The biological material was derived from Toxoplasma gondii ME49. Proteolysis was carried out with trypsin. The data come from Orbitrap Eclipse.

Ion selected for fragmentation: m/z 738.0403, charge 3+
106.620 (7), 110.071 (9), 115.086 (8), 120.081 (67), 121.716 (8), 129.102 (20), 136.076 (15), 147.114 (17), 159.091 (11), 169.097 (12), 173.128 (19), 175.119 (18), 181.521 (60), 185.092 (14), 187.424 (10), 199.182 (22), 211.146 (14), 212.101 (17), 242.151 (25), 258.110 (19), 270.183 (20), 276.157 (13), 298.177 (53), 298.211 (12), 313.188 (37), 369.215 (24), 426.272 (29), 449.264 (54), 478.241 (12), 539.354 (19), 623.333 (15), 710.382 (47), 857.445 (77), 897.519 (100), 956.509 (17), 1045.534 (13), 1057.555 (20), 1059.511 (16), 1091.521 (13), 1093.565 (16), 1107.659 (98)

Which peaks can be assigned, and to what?
120.081 is imm(F); 129.102 is y1-H2O; 147.114 is y1; 242.151 is b2; 276.157 is y2; 298.211 is int(ALI); 313.188 is b3; 426.272 is b4; 539.354 is b5; 623.333 is y5; 710.382 is y6; 857.445 is y7; 956.509 is y8; 1057.555 is y9

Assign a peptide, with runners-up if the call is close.
IQALIDQEDETVFSSFLEK (very high)

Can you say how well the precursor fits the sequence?
Compared with the calculated m/z (738.0388), the error amounts to +2.0 ppm.